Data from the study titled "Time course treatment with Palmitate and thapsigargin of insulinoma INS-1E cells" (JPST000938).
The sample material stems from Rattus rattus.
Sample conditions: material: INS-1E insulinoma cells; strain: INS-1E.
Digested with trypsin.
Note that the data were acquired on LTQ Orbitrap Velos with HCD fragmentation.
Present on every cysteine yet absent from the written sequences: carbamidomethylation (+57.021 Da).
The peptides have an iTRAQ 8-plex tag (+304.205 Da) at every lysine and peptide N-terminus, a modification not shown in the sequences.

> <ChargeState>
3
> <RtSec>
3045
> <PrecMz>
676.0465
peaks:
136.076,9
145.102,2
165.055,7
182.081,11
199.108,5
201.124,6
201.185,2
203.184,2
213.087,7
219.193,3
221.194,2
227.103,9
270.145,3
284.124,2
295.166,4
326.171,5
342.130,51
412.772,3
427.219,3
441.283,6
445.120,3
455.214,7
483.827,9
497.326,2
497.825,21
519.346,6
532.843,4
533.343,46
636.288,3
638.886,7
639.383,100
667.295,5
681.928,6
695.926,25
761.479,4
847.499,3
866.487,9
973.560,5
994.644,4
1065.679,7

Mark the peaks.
{"639.38": "b7^2", "342.13": "int(PED)", "533.34": "b5^2", "695.93": "b8^2", "497.83": "b4^2", "182.08": "y1", "227.10": "int(PE)", "136.08": "Imm-Y", "866.49": "b11^2", "213.09": "int(PD)", "455.21": "int(DLPE)", "1065.68": "b5", "441.28": "b3^2", "326.17": "int(PDL)", "667.30": "int(PDLPED)", "199.11": "int(PE-CO)", "295.17": "y2", "994.64": "b4", "412.77": "b2^2", "636.29": "y5", "284.12": "int(APD)"}

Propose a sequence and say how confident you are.
1. SKGLAPDLPEDLY [99%]